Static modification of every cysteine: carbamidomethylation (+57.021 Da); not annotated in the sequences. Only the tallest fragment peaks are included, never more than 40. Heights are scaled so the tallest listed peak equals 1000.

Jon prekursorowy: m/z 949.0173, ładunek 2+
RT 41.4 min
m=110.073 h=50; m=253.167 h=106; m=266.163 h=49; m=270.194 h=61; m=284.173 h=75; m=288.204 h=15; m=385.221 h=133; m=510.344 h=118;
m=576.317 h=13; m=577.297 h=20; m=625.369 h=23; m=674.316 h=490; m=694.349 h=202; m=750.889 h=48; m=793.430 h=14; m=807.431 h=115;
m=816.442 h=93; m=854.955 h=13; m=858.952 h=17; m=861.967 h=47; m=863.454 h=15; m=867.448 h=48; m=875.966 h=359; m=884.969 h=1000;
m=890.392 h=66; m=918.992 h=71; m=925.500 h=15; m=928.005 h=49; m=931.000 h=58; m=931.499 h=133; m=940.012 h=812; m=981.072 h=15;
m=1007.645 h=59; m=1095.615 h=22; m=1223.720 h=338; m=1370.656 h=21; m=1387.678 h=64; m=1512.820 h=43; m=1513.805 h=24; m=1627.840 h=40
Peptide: LRDSSDSELLRDILHK (prob. 99%)
Mods: none
Chemical formula: C80H137N25O28
Precursor mass error: +7.1 ppm
Cleavages seen: 9 of 15
Taxon: Homo sapiens
Residues the ladder does not order: L1-R2, S4-D6, S7-E8, L9-R11
Marked peaks: 110.073 = immonium H; 253.167 = b(2)-NH3; 266.163 = y(2)-H2O; 270.194 = b(2); 284.173 = y(2); 385.221 = b(3); 510.344 = y(4); 625.369 = y(5); 674.316 = b(6); 694.349 = b(12)^2; 750.889 = b(13)^2; 807.431 = b(14)^2; 867.448 = b(15)-NH3^2; 875.966 = b(15)^2; 890.392 = b(8); 940.012 = prec-H2O^2; 1007.645 = y(8); 1223.720 = y(10); 1370.656 = b(12)-NH3; 1387.678 = b(12); 1512.820 = y(13); 1627.840 = y(14)

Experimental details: Source species: Homo sapiens. For digestion, trypsin was used. Fragmentation | HCD.